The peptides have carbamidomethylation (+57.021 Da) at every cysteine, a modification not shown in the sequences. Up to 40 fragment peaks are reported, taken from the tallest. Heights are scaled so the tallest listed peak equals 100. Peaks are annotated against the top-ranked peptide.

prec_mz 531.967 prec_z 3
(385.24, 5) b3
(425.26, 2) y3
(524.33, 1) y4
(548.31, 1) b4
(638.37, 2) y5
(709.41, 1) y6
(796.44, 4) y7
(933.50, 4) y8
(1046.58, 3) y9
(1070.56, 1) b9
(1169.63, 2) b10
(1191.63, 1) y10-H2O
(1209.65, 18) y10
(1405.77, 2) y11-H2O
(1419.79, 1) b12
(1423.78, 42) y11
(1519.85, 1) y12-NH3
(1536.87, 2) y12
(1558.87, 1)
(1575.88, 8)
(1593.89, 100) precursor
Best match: GLK(hib)YIHSANVLHR - 85%
Formula: C72H116N22O19
Theoretical neutral mass: 1592.8787 Da
Matched intensity: 96%
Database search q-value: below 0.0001
Observed mass: 1592.879 Da
Order not fixed by the main ion series: L11-H12

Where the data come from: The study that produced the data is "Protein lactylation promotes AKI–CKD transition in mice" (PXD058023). organism=Mus musculus. Protein digestion was performed with trypsin. What were the spectra measured on? timsTOF Pro. Fragment m/z values are singly charged equivalents where a charge could be assigned, and as recorded otherwise.